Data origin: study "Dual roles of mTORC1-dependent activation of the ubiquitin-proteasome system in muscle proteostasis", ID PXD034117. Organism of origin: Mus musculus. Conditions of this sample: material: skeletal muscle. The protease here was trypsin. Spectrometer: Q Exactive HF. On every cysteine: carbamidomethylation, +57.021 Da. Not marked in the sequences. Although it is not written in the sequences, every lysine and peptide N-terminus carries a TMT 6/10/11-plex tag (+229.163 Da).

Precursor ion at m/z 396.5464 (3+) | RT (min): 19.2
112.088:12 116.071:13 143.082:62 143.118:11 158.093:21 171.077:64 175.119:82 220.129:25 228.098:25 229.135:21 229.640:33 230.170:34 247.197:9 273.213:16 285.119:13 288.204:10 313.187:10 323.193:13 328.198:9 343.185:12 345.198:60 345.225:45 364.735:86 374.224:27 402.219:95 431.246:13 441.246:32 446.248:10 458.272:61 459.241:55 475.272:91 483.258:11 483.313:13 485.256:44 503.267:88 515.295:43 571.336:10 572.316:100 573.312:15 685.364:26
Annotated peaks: imm(R-NH3) (112.088) | internal P(ox)G-CO (143.082) | y1-NH3 (158.093) | internal P(ox)G (171.077) | y1 (175.119) | internal P(ox)GG (228.098) | y4++ (229.640) | intact tag (230.170) | internal GGP(ox)G (285.119) | y2 (288.204) | y3-NH3 (328.198) | y7++ (343.185) | b1 (345.198) | y3 (345.225) | a2 (374.224) | b2 (402.219) | y4-NH3 (441.246) | y4 (458.272) | a3 (475.272) | b3-H2O (485.256) | b3 (503.267) | y5 (515.295) | y6 (572.316) | y7 (685.364)
Rank 1: DGTP(ox)GGP(ox)GIR (90%)
Mods: oxidation on P4 and oxidation on P7
Chemical formula: C46[13C]4H83N14[15N]O18
Calculated mass: 1186.6145 Da
Intensity explained: 77%
From protein: Collagen alpha-1(III) chain (Col3a1, P08121)
Residues: 526-535
Species: Mus musculus
Order not fixed by the main ion series: none